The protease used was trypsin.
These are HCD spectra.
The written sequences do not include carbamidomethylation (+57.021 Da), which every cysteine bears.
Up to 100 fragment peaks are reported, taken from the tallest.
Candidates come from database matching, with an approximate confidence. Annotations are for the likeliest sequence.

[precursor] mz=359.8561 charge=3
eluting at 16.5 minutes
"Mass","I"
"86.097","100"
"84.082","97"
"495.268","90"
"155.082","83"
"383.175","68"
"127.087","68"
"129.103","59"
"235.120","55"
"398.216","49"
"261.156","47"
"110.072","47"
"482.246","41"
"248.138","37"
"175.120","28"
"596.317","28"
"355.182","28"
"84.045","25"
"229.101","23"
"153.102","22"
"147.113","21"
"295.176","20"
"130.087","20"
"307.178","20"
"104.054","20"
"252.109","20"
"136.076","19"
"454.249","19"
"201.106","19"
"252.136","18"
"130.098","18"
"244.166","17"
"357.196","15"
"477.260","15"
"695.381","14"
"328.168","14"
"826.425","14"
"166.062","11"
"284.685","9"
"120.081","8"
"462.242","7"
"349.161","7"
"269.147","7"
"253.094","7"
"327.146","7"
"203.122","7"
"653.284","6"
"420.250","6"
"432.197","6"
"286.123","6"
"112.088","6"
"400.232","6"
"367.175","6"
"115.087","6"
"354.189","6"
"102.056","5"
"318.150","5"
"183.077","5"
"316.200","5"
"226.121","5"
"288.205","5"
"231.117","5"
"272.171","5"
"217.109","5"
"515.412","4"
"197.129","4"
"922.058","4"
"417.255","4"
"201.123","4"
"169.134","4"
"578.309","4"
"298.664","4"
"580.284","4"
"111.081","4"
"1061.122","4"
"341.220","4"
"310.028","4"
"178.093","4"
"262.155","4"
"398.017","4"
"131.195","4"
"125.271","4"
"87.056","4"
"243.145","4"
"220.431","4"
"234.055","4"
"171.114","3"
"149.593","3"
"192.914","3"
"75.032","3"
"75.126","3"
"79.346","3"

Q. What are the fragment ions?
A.
  84.082 immonium K-NH3
  495.268 y4
  155.082 b2
  383.175 b4
  127.087 a2
  129.103 y1-H2O
  235.120 internal PH
  398.216 y3
  261.156 y2
  110.072 immonium H
  482.246 b5
  248.138 y4 2+
  596.317 y5
  355.182 a4
  229.101 internal PM
  147.113 y1
  130.087 y1-NH3
  104.054 immonium M
  252.109 internal HN
  454.249 a5
  201.106 internal PM-CO
  252.136 b3
  477.260 y4-H2O
  695.381 y6
  328.168 internal PMV
  826.425 y7
  462.242 y8 2+
  349.161 internal PHN
  203.122 internal MV-CO
  286.123 internal GPM
  231.117 internal MV
  201.123 internal VT
  578.309 y5-H2O
  298.664 y5 2+
  87.056 immonium N
  243.145 y2-H2O

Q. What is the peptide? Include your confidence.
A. PGPMVTPHNK (99%)